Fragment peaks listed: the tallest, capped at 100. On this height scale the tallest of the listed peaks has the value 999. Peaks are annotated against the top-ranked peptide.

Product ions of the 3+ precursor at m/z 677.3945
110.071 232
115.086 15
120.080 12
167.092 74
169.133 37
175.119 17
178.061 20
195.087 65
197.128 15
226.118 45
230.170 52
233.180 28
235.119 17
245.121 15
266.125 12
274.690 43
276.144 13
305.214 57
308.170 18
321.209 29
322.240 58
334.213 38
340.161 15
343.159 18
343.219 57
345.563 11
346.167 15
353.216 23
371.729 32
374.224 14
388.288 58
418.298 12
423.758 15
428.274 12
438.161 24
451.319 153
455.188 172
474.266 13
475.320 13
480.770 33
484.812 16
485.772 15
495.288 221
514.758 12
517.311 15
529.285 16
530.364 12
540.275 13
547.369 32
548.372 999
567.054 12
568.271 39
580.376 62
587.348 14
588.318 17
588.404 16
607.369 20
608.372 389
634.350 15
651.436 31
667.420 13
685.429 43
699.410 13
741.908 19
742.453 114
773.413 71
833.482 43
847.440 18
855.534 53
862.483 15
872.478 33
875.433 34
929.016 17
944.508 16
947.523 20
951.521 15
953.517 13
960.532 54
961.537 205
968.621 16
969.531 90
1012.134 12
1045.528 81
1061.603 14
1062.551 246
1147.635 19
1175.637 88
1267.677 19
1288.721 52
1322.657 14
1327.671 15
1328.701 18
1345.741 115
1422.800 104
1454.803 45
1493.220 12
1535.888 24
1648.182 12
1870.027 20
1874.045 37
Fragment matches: 451.319 [y1 +K[TMTpro]]; 548.372 [y2 +P]; 274.690 [y2(2+)]; 685.429 [y3 +H]; 343.219 [y3(2+)]; 742.453 [y4 +G]; 371.729 [y4(2+)]; 855.534 [y5 +L]; 428.274 [y5(2+)]; 968.621 [y6 +L]; 484.812 [y6(2+)]; 1422.800 [y10]; 1535.888 [y11 +L]; 495.288 [b1 +[TMTpro]-W[Trp->Kynurenin]]; 608.372 [b2 +L]; 833.482 [b4 +PQ]; 947.523 [b5 +N]; 1062.551 [b6 +D]; 1175.637 [b7 +L]; 1288.721 [b8 +L]; 1345.741 [b9 +G]; 741.908 [b10(2+) +H]; 530.364 [y2-H2O]; 667.420 [y3-H2O]; 1045.528 [b6-NH3]; 580.376 [a2]; 1147.635 [a7]; 167.092 [internal GH-CO]; 195.087 [internal GH]; 226.118 [internal PQ]; 235.119 [internal HP]; 308.170 [internal LGH]; 340.161 [internal PQN]; 343.159 [internal NDL]; 455.188 [internal PQND]; 568.271 [internal PQNDL]; 110.071 [imm H]; 305.214 [cleaved tag]
Call: [TMTpro]-W[Trp->Kynurenin]LPQNDLLGHPK[TMTpro] (prob. 0.45) / [TMTpro]-W[Trp->Kynurenin]IPQNDLLGHPK[TMTpro] (prob. 0.45)
The I/L forms fit the peaks equally well.
Measured neutral mass: 2029.162 Da

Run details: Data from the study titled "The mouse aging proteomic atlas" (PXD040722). The biological material was derived from Mus musculus. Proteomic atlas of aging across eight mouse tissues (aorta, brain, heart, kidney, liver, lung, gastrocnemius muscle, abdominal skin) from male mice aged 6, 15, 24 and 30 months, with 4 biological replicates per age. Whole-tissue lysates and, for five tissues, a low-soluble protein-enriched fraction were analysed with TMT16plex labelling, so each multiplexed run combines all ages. Protein cleavage by trypsin. Instrument for these spectra: Orbitrap Fusion Lumos.